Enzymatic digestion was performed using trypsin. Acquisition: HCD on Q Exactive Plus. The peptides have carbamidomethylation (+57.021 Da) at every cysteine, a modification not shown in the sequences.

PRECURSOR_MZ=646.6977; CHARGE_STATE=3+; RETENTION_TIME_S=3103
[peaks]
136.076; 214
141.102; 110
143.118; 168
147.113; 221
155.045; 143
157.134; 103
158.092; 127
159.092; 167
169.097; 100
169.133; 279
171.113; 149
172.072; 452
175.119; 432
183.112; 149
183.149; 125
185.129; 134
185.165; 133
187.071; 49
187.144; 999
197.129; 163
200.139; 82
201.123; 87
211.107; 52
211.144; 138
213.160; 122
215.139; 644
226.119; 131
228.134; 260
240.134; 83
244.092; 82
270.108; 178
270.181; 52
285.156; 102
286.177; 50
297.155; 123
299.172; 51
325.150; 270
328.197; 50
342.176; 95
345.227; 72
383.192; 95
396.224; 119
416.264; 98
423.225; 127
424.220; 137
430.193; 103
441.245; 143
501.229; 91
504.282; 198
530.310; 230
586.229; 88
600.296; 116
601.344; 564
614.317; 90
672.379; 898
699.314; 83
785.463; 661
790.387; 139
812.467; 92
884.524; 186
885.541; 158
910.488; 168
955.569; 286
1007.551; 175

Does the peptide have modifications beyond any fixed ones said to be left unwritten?
No modification to report.

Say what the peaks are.
175.12  y1
345.23  y3
416.26  y4
530.31  y5
601.34  y6
672.38  y7
785.46  y8
884.52  y9
955.57  y10
228.13  b2
342.18  b3
441.25  b4
158.09  y1-NH3
328.20  y3-NH3
211.11  b2-NH3
325.15  b3-NH3
424.22  b4-NH3
200.14  a2
244.09  int(DAG)
270.18  int(VAV)
299.17  int(AGVA)

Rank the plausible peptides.
NLNVISDAGVAVLAANAGLR (almost certain)

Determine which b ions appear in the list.
b2, b3 and b4.

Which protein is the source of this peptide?
Sugar ABC transporter substrate-binding protein (fchA, A0A9W6GWX2, Methylocystis echinoides), residues 141 to 160 (other genes whose proteins hold it: 1).